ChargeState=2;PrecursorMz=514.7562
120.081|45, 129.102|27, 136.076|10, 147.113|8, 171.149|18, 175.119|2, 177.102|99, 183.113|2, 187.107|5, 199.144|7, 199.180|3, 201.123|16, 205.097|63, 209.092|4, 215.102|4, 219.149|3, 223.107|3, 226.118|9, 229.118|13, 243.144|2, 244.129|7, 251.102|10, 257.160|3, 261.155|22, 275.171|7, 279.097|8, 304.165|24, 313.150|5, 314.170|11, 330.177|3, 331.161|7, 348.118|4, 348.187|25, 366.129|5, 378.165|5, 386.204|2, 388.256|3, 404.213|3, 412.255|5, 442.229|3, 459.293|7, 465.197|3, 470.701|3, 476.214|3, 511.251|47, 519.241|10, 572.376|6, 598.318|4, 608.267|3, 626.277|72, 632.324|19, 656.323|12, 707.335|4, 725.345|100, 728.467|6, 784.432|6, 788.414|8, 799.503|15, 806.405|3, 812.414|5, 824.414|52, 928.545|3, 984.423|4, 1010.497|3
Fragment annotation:
mz,ion
120.081,imm. F
129.102,y1-H2O+
136.076,imm. Y
147.113,y1+
171.149,internal VV-CO
177.102,a2+
187.107,internal VD-CO
199.144,internal VV
205.097,b2+
215.102,internal VD
223.107,internal YS-CO
243.144,y2-H2O+
244.129,y2-NH3+
251.102,internal YS
261.155,y2+
279.097,internal DY
304.165,b3+
314.170,internal VVD
330.177,y3-H2O+
331.161,y3-NH3+
348.118,internal DYS-H2O
348.187,y3+
366.129,internal DYS
378.165,internal VDY
465.197,internal VDYS
511.251,y4+
608.267,y5-H2O+
626.277,y5+
707.335,y6-H2O+
725.345,y6+
806.405,y7-H2O+
824.414,y7+
Putative peptide: GFVVDYSNK (high, 99%)
Modifications: none
Error: +0.4 ppm
Share of listed intensity explained: 78%
Backbone bonds with an ion: 7 of 8
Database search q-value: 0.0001
Neutral mass: 1027.498 Da
Probable second peptide in the scan: VEAGVIAIQK/2 at m/z 514.31, with b2+ 229.118, y2+ 275.171, y3+ 388.256, y4+ 459.293, y5+ 572.376, y7+ 728.467, y8+ 799.503, y9+ 928.545

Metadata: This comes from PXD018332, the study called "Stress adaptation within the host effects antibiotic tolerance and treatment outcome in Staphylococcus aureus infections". organism=Staphylococcus aureus. Sample details: extract: insoluble protein fraction, trypsin digest. The sample was digested using trypsin. MS/MS acquired on Q Exactive.